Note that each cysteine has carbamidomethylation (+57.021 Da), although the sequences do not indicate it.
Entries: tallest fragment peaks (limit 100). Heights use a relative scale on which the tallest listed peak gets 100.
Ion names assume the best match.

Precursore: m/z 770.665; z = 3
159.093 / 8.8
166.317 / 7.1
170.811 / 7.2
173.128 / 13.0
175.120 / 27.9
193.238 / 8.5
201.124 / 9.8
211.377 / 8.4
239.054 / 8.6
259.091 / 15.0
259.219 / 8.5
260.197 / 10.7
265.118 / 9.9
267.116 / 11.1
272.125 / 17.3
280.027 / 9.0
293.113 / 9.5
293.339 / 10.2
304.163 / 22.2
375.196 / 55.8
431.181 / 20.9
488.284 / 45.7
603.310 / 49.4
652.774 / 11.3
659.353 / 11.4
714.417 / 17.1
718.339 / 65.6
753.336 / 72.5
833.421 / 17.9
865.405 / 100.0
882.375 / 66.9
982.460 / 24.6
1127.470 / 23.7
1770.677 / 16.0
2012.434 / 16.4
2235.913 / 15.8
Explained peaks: 175.120 (y1 +R), 304.163 (y2 +E), 375.196 (y3 +A), 488.284 (y4 +L), 603.310 (y5 +D), 718.339 (y6 +D), 865.405 (y7 +F), 1127.470 (y9 +DM(ox)), 431.181 (b4), 259.091 (internal EE), 265.118 (internal YE-CO), 293.113 (internal YE)
Candidate: ATEEIYEEFADM(ox)FDDLAER
Conf.: 99%
Calculated monoisotopic mass: 2308.9682 Da | Cleavages seen: 9 of 18 | Source protein: DNA protection during starvation protein (dps, P43313) | Organism: Helicobacter pylori | Residues whose order the peaks leave open: A1-E4, I5-A10, D11-M12

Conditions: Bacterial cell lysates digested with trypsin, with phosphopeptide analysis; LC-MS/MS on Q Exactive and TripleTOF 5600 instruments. The protease here was trypsin.